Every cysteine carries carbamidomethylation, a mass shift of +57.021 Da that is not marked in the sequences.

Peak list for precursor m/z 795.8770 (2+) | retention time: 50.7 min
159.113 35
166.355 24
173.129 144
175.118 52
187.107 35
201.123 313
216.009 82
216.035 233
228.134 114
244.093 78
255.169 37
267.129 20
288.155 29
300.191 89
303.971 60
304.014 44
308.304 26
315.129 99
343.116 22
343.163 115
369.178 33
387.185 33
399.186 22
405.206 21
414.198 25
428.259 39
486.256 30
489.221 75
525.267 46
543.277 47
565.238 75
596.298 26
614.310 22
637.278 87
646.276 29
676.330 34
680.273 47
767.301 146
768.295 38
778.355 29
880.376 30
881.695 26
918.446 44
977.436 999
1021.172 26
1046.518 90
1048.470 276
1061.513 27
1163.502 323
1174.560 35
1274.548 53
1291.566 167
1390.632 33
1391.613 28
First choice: SLVQDAPLSDCTER - 99%
Modified residues: only the fixed ones
Molecular formula: C64H107N19O26S
Bonds covered: 11 of 13
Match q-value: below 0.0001
Source protein: Alpha-adducin (ADD1, A0A3Q1MTX3)
Location: 532-545
Protein's organism: Bos taurus
Precursor neutral mass: 1589.739 Da
Order not fixed by the main ion series: S1-L2, T12-E13
Interpreted peaks:
  175.12 y1
  405.21 y3
  565.24 y4
  680.27 y5
  767.30 y6
  880.38 y7
  977.44 y8
  489.22 y8^2
  1048.47 y9
  1163.50 y10
  1291.57 y11
  646.28 y11^2
  1390.63 y12
  201.12 b2
  300.19 b3
  428.26 b4
  543.28 b5
  614.31 b6
  1274.55 y11-17
  637.28 y11-18^2
  525.27 b5-18
  596.30 b6-18
  173.13 a2
  228.13 VQ internal
  244.09 QD internal
  315.13 QDA internal
  343.16 VQD internal
  414.20 VQDA internal

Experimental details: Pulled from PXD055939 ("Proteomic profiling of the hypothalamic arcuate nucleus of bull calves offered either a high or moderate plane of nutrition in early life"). Organism of origin: Bos taurus. Conditions of this sample: material: hypothalamic arcuate nucleus. The digesting enzyme was trypsin. Tandem mass spectra were obtained on Q Exactive HF by means of HCD fragmentation.